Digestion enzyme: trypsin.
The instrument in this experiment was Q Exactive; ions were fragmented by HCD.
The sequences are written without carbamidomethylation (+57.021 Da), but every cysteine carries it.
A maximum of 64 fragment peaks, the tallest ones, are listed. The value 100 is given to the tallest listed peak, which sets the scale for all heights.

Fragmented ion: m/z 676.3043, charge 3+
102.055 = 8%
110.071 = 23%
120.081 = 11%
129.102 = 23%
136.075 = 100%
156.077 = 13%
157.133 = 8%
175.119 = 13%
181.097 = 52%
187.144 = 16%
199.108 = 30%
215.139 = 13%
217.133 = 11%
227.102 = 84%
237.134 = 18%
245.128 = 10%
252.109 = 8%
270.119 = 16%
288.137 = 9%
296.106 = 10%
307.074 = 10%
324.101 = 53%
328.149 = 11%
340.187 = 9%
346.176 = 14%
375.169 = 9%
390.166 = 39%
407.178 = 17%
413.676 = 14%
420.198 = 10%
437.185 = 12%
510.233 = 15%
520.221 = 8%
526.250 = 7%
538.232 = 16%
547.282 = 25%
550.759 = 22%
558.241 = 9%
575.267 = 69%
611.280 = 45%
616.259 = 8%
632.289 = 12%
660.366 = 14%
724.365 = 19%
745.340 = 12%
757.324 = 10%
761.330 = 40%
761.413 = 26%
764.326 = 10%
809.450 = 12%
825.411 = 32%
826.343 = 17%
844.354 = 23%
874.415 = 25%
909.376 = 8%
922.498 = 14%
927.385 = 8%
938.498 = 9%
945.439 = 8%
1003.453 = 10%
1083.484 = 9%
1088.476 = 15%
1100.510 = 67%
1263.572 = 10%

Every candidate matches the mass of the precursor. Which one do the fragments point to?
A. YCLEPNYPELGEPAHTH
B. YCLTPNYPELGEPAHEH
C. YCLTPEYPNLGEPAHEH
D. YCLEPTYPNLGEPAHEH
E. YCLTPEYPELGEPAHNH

It's E: YCLTPEYPELGEPAHNH.

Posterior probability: 99%
Fragment assignments: 136.075 immonium Y | 227.102 internal PE | 575.267 y5 | 1100.510 y10 | 324.101 b2 | 181.097 internal TP-H2O | 761.330 y7 | 390.166 internal PEY | 199.108 internal TP | 874.415 y8 | 110.071 immonium H | 550.759 y10²⁺ | 407.178 y3 | 187.144 internal LT-CO | 270.119 y2 | 538.232 b4 | 510.233 a4 | 215.139 internal LT | 156.077 y1 | 437.185 b3 | 632.289 y11²⁺ | 745.340 y13²⁺ | 328.149 internal TPE | 296.106 a2 | 764.326 b6 | 420.198 internal PAHN | 1263.572 y11 | 1003.453 y9 | 375.169 internal CLT | 1083.484 y10-NH3 | 288.137 y5²⁺ | 558.241 y5-NH3 | 340.187 internal PEL | 252.109 y2-H2O | 909.376 b7-H2O | 927.385 b7 | 102.055 immonium E | 520.221 b4-H2O | 616.259 internal PEYPE | 526.250 internal PELGE